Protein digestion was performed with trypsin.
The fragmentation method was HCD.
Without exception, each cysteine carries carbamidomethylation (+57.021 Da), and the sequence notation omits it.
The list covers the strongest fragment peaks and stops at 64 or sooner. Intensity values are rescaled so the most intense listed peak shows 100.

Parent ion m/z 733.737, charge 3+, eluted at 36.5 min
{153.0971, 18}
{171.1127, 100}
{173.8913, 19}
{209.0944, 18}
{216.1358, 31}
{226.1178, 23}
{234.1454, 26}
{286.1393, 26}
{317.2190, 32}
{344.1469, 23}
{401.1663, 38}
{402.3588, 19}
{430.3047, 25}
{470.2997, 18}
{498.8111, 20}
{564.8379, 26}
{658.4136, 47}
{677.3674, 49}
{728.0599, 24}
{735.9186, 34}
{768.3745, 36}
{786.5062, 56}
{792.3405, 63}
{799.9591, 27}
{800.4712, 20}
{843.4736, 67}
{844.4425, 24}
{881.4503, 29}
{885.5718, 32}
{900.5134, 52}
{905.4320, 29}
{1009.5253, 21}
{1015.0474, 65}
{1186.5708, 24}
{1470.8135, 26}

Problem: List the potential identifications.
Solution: GLDDLSKLNDDQVKDILGLK, confident

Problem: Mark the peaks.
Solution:
b2: 171.1127
internal-SK: 216.1358
b3: 286.1393
y3: 317.2190
internal-LDD: 344.1469
b4: 401.1663
y4: 430.3047
internal-KDIL: 470.2997
y9-NH3²⁺: 498.8111
y10²⁺: 564.8379
y6: 658.4136
precursor-NH3³⁺: 728.0599
y13²⁺: 735.9186
y7: 786.5062
y14²⁺: 799.9591
y15²⁺: 843.4736
y8: 885.5718
y18²⁺: 1015.0474
b11: 1186.5708
y13: 1470.8135
Another precursor seems to contribute: NHPWQEISSLQLEEYLSK (3+), giving y2 234.1454, y6 768.3745, b6 792.3405, b7 905.4320, y8 1009.5253